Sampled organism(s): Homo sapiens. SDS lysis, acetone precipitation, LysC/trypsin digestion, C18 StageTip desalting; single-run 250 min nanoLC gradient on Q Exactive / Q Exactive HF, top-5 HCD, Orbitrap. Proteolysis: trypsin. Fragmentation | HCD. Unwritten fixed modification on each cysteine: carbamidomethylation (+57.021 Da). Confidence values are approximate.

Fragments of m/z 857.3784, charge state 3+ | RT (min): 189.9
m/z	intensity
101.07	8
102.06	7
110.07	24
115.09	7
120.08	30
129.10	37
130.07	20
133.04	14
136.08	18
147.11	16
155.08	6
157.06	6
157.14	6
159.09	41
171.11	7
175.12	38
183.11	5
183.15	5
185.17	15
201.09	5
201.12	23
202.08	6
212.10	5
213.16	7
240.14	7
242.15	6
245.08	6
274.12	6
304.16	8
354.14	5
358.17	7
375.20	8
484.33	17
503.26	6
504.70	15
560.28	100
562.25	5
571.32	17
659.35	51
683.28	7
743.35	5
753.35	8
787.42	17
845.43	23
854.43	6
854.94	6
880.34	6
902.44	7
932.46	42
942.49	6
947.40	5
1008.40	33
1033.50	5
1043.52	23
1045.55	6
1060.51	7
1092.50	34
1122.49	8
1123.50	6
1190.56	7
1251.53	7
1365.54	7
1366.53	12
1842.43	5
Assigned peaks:
175.12 → y1+ +R
304.16 → y2+ +E
375.20 → y3+ +A
503.26 → y4+ +Q
560.28 → y5+ +G
659.35 → y6+ +V
845.43 → y7+ +W
932.46 → y8+ +S
1092.50 → y9+ +C
354.14 → b3+ +(-17.03)-QQN
880.34 → b7+
1008.40 → b8+ +Q
504.70 → b8++
683.28 → b11++ +LED
947.40 → b15-H2O++
212.10 → a2+
201.09 → int AE
242.15 → int QL
245.08 → int ED
274.12 → int LC
101.07 → immonium Q
102.06 → immonium E
110.07 → immonium H
133.04 → immonium C(cam)
159.09 → immonium W
Ranking:
1. (-17.03)-QQNTCHQQLEDLCSWVGQAER (prob. 99%)
Precursor mass error: +2.3 ppm | Matched intensity: 55% | Protein match: Microtubule-actin cross-linking factor 1, isoforms 1/2/3/4/5 (MACF1, Q9UPN3) | Organism: Homo sapiens | Observed mass: 2569.113 Da